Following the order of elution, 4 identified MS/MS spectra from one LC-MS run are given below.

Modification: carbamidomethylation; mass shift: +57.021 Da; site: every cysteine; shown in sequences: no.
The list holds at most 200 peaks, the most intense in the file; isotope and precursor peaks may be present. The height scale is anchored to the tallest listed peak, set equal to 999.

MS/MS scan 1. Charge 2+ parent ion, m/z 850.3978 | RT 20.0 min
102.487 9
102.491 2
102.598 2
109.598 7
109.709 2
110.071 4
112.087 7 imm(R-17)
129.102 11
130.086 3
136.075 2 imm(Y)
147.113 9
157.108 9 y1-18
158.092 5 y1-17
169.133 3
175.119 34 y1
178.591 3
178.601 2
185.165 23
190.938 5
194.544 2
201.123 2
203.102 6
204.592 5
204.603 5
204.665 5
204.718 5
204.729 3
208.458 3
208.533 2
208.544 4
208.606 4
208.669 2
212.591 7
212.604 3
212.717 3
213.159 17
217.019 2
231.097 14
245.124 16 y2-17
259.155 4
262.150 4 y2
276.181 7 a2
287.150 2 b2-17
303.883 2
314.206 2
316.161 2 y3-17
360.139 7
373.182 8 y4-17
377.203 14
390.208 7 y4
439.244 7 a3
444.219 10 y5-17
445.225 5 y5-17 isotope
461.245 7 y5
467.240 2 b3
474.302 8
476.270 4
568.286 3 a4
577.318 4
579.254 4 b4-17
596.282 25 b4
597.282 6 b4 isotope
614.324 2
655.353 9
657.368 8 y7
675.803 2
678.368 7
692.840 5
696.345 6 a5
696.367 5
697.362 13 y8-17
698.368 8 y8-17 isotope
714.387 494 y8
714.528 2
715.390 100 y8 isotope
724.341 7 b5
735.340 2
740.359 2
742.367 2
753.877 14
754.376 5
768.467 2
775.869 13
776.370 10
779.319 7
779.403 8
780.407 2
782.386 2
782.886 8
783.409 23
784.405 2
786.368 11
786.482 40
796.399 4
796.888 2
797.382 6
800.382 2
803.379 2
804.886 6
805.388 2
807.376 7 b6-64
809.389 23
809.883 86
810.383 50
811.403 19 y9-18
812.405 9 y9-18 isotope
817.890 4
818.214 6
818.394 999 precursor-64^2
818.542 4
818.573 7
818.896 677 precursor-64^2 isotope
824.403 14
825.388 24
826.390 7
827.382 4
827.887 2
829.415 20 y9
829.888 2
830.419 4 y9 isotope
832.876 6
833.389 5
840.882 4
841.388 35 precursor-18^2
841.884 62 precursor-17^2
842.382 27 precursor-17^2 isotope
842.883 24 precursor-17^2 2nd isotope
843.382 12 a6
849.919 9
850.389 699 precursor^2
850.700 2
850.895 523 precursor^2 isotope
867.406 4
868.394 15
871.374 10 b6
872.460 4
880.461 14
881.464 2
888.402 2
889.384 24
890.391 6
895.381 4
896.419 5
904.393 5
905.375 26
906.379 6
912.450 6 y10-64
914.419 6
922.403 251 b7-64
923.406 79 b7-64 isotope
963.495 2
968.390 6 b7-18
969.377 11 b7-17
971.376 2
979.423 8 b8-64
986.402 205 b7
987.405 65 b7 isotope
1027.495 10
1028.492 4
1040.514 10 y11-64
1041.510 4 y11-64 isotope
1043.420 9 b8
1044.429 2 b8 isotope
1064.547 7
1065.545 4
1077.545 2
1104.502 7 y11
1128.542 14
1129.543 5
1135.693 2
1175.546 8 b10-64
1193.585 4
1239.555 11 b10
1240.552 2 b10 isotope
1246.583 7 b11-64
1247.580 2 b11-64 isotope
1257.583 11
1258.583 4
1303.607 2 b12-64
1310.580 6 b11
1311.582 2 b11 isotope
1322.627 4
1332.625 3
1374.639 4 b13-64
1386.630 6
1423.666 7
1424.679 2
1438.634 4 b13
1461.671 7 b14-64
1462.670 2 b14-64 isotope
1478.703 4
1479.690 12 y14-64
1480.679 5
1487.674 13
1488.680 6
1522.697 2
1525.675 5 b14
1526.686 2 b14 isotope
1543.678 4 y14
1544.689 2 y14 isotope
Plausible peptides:
1. RFYEQM[+15.9949]N[+0.9840]GPVAGASR (confidence 0.90)

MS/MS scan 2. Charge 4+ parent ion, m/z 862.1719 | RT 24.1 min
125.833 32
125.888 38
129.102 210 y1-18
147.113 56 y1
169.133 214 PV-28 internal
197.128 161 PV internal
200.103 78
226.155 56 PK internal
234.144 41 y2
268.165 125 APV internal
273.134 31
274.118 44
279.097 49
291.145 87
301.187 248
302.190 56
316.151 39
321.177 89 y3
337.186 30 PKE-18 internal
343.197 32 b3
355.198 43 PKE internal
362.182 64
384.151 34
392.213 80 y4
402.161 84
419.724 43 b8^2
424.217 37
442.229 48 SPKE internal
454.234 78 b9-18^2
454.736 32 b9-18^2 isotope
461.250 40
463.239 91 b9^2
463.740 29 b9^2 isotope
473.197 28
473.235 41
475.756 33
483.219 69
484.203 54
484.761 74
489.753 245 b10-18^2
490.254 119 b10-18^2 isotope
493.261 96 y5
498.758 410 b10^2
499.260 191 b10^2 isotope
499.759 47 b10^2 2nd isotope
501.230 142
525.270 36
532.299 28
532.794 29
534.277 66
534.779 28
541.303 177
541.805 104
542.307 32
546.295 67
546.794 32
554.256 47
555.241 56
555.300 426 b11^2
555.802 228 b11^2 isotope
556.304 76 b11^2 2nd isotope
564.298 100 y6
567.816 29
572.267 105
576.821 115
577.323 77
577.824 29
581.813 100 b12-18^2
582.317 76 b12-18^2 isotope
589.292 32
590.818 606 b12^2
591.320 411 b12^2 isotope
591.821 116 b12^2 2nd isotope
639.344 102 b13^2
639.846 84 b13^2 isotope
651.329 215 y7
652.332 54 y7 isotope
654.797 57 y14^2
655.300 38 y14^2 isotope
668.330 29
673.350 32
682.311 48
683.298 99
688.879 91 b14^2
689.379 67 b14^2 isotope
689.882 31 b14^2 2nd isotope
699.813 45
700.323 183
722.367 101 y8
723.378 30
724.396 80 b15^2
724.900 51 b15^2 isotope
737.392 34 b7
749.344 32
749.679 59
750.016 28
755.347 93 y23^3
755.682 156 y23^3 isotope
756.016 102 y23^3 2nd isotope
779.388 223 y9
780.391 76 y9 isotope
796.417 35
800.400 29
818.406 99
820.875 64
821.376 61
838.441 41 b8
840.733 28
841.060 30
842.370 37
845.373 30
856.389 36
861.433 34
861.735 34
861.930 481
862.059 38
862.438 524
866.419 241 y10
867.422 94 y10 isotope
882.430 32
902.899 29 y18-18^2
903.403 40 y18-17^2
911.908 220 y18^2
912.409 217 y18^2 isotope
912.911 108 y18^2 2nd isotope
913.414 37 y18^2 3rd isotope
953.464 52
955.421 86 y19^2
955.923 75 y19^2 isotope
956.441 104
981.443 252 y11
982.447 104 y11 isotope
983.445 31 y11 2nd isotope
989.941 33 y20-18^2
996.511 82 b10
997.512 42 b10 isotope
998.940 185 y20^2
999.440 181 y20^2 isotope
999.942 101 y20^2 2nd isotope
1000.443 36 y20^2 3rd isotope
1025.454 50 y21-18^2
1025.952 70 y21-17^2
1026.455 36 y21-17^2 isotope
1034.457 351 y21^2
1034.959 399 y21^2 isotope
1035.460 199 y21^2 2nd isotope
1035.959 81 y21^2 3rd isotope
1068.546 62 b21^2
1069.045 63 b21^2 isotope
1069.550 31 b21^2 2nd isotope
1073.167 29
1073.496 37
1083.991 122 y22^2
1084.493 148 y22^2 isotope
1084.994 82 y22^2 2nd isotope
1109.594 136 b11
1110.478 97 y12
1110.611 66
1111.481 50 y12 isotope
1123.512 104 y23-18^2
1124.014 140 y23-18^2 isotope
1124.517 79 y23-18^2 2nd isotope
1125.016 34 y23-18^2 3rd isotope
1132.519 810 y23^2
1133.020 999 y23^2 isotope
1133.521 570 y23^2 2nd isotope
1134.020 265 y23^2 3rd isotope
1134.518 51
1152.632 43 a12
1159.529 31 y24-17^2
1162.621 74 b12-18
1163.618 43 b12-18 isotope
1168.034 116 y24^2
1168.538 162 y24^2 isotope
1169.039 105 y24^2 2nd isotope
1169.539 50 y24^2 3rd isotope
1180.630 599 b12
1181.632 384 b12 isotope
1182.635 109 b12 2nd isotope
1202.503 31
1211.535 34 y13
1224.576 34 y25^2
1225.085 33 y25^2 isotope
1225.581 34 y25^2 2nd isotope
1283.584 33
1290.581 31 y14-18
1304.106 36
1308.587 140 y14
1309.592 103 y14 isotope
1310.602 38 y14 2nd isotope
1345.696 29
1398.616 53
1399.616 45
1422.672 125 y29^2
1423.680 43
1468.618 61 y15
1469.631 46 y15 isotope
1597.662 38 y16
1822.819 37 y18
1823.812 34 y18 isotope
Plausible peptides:
1. KVDGISHTSALAPVASSPKECPTEDSGASATASSK selected as M+2 (confidence 0.99)

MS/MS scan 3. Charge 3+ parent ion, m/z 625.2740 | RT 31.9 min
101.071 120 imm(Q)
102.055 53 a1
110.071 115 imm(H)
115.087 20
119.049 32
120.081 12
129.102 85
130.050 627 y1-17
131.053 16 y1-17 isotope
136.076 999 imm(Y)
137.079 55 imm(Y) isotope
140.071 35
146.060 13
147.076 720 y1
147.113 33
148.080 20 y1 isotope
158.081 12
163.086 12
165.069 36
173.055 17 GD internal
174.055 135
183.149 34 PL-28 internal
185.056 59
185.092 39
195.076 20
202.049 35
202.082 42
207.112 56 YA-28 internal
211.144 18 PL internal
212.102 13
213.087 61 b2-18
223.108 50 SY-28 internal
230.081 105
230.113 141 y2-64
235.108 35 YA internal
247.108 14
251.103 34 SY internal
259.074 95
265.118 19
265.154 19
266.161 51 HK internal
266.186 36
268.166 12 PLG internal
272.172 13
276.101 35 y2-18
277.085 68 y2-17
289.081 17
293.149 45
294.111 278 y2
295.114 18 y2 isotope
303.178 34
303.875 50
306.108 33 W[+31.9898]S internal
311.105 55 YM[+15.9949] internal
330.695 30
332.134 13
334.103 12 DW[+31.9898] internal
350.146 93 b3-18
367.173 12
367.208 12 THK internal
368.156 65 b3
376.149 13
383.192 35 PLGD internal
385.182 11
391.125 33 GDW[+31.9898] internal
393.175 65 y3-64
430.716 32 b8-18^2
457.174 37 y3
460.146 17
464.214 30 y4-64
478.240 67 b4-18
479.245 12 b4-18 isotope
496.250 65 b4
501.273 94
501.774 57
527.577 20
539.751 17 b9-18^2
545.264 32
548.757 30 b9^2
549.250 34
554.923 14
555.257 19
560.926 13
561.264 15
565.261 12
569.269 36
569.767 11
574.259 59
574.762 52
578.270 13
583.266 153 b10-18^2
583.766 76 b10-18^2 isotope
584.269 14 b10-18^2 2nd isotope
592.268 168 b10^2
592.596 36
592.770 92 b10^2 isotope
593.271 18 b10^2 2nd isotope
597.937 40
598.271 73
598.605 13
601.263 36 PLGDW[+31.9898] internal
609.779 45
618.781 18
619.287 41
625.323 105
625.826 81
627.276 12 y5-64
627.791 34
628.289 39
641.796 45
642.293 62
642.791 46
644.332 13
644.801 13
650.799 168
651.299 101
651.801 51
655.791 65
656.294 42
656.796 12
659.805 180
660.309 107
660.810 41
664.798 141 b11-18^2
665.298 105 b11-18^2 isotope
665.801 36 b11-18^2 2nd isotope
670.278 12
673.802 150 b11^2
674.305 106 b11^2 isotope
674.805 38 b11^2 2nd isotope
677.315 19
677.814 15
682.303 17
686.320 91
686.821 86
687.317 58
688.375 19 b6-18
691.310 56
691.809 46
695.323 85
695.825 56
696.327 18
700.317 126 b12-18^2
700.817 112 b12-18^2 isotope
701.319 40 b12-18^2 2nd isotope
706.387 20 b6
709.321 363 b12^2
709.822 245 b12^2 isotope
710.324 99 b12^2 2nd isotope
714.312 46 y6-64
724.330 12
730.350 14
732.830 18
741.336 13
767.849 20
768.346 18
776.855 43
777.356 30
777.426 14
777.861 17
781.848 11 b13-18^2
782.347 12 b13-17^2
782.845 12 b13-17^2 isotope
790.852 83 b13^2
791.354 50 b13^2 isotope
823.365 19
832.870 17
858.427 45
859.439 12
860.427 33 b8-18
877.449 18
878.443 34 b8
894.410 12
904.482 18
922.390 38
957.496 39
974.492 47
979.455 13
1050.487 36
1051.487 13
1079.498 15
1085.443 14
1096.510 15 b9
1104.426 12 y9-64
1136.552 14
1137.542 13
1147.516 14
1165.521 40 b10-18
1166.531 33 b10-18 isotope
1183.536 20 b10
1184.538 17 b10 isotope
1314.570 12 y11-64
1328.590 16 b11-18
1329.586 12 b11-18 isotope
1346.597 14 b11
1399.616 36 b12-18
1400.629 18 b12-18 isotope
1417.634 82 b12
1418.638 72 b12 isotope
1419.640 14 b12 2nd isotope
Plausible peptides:
1. ETHKPLGDW[+31.9898]SYAYM[+15.9949]Q (confidence 0.90)

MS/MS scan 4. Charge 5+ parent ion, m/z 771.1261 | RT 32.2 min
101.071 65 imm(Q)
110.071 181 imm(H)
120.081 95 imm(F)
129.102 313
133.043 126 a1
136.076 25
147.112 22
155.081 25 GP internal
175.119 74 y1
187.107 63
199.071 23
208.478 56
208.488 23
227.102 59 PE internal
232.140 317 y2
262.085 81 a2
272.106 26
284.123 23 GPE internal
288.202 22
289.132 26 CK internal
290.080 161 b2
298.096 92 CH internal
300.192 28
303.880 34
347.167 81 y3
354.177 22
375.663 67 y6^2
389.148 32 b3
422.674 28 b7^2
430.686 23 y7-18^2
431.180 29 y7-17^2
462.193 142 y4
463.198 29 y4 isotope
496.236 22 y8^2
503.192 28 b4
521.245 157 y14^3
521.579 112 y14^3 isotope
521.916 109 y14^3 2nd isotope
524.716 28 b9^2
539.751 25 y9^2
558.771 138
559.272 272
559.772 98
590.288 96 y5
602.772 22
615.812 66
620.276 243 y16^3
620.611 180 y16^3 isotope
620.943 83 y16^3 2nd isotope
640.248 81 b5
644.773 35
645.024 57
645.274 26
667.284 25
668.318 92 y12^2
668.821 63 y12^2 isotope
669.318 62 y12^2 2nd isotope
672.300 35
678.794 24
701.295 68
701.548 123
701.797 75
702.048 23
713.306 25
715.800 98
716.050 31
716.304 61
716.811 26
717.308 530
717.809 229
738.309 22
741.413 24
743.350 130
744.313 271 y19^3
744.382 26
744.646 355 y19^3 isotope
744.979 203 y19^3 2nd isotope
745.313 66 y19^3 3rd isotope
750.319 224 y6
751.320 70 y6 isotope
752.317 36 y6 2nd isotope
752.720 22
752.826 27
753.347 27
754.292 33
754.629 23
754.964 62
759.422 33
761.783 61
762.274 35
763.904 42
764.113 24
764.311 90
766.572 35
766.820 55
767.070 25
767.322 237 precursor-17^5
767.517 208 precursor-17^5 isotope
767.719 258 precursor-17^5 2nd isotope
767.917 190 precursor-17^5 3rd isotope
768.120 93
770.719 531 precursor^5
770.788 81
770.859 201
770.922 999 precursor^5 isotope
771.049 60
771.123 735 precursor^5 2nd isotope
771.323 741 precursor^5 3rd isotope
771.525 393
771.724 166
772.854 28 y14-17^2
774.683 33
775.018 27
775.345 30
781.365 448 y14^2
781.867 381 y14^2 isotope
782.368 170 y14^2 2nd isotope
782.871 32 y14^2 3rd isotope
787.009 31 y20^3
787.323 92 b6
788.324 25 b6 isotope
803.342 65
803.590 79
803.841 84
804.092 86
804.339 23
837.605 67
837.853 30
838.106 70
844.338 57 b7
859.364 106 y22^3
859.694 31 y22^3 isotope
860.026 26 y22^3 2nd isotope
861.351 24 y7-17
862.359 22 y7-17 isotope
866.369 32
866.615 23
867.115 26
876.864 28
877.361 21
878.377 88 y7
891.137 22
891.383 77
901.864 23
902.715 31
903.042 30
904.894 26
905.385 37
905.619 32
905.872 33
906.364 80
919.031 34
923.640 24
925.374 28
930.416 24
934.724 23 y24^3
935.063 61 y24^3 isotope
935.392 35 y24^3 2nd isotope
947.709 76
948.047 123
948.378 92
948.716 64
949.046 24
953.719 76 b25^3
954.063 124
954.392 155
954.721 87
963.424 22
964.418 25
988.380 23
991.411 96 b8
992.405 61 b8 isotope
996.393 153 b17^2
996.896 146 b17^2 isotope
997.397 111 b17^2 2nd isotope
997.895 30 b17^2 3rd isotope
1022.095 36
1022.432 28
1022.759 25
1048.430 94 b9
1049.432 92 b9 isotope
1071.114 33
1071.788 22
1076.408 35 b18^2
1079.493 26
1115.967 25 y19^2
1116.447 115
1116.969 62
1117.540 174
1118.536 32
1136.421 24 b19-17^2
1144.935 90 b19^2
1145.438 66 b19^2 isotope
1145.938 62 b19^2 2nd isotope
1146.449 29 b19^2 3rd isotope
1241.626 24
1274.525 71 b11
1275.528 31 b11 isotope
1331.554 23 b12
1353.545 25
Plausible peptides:
1. CEVNHFGFGPEGCKPCDCHPEGSLSLQCKDDGR selected as M+2 (confidence 0.99)

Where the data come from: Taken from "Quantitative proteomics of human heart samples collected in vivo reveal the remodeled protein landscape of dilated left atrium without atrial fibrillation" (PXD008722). Species: Homo sapiens. Conditions of this sample: material: right atrium biopsy; clinical group: mitral valve regurgitation; fraction: 8. Proteins were cut into peptides with trypsin. MS2 spectra: HCD, acquired on Q Exactive.